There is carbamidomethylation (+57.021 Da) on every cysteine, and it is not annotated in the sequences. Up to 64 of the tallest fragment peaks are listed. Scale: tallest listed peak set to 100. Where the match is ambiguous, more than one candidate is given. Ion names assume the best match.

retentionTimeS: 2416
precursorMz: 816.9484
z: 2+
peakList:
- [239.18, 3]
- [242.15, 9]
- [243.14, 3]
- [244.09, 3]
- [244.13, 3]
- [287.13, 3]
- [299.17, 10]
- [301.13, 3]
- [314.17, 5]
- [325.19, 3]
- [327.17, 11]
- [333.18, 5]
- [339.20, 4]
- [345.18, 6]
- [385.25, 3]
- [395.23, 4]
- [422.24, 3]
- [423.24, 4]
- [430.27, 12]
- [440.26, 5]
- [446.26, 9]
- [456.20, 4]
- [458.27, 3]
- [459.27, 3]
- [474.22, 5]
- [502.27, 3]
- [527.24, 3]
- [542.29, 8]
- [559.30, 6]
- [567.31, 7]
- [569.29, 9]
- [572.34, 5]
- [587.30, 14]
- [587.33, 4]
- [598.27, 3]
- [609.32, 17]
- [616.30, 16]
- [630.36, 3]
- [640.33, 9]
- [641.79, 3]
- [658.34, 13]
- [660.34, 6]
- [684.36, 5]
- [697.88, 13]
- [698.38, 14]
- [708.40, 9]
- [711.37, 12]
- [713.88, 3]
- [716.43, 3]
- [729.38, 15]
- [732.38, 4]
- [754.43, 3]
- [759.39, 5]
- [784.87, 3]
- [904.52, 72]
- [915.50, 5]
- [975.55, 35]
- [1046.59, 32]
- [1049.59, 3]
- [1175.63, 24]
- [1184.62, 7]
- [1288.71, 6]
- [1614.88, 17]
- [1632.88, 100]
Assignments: 333.18 [y3 +ADK], 446.26 [y4 +I], 609.32 [y5 +Y], 904.52 [y8 +PVV], 975.55 [y9 +A], 1046.59 [y10 +A], 1175.63 [y11 +E], 1288.71 [y12 +L], 345.18 [b4], 587.30 [b6 +LE], 658.34 [b7 +A], 729.38 [b8 +A], 244.13 [y2-H2O], 327.17 [b4-H2O], 569.29 [b6-H2O], 640.33 [b7-H2O], 711.37 [b8-H2O], 559.30 [a6], 1632.88 [parent], 314.17 [internal LEA], 339.20 [internal AAPV], 572.34 [internal PVVYI]
Best match: IGSSLEAAPVVYIADK
Match probability: 0.99
Formula: C74H121N17O24
Theoretical neutral mass: 1631.8770 Da
Error: +3.2 ppm
Intensity explained: 64%
Bonds covered: 8 of 15
From protein: Isoleucine--tRNA ligase (ileS, P0C123)
Location: 869-884
Organism: Brucella abortus
Residues whose order the peaks leave open: I1-S4, P9-V11, A14-K16

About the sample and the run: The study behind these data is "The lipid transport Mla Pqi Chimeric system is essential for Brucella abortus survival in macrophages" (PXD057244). Sample organism: Brucella abortus. The sample: material: cell lysate; extract: Strep-tag affinity pull-down of MpcA (MagStrep XT beads). Cleavage enzyme: trypsin. Acquisition instrument: timsTOF Pro.